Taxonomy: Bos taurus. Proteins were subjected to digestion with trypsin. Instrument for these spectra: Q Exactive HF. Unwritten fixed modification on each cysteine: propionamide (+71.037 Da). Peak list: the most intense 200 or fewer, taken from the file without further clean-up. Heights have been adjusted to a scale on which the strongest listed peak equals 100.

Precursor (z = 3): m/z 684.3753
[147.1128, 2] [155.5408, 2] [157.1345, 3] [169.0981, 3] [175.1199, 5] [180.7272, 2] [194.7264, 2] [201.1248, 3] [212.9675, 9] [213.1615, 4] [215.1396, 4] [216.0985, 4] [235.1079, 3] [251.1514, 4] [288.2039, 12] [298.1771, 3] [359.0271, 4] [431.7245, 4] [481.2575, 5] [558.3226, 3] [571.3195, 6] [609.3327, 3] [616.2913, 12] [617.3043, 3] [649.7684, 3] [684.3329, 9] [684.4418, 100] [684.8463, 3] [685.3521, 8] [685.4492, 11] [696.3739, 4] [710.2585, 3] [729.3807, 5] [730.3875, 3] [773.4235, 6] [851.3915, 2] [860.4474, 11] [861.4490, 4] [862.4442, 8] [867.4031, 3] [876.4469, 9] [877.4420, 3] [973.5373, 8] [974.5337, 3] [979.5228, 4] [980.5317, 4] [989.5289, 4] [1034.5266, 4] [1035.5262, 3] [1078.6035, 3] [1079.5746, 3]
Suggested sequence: HLISSASPSVVLSTTPADLR
Probability: 0.99
Elemental formula: C89H151N25O30; Calculated monoisotopic mass: 2050.1059 Da; Share of listed intensity explained: 31%; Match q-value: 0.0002; Neutral mass: 2050.104 Da
Interpreted peaks:
288.20	y2
860.45	y8
973.54	y9
862.44	b9-H2O
571.32	y5
773.42	y7
481.26	b10-H2O++
175.12	y1
431.72	b9-H2O++
979.52	b10
861.45	y8 isotope
696.37	b7
251.15	b2
980.53	b10 isotope
213.16	internal VL
201.12	internal IS
609.33	b6
1078.60	b11
974.53	y9 isotope
169.10	internal PA